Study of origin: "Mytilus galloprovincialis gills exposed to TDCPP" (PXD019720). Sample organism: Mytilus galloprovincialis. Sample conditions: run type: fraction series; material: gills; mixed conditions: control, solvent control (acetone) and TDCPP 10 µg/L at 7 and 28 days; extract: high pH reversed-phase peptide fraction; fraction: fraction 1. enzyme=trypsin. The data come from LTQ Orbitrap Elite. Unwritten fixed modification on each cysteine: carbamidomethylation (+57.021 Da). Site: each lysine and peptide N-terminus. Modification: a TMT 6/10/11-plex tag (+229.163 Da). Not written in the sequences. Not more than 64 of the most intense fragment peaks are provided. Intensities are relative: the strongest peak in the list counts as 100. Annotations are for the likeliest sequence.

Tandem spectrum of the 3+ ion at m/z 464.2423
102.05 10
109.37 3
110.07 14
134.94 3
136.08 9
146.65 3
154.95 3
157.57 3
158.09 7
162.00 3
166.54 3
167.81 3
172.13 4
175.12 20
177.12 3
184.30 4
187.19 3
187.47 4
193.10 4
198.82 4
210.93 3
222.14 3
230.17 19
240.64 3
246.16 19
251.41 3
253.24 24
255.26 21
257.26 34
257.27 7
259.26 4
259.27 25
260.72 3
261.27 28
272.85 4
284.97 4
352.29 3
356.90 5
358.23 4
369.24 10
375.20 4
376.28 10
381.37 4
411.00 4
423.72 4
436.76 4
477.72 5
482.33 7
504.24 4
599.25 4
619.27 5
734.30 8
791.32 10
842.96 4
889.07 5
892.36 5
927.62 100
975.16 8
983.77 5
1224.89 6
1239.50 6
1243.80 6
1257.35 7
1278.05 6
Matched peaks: 175.12 (y1+), 246.16 (y2+), 375.20 (y3+), 504.24 (y4+), 619.27 (y5+), 734.30 (y6+), 791.32 (y7+), 892.36 (y8+), 158.09 (y1-NH3+), 482.33 (b2-NH3+), 102.05 (E immonium), 230.17 (intact tag)
Peptide call: RLTGDDEEAR (prob. 99%)
Modifications: only the fixed ones | Chemical formula: C53[13C]4H96N17[15N]O22 | Theoretical neutral mass: 1389.7051 Da | Error: -0.0 ppm | Matched intensity: 21% | From protein: Proline iminopeptidase (MGAL_10B006652, A0A8B6FIV8) | Position in protein: 184-193 | Organism: Mytilus galloprovincialis | Observed mass: 1389.705 Da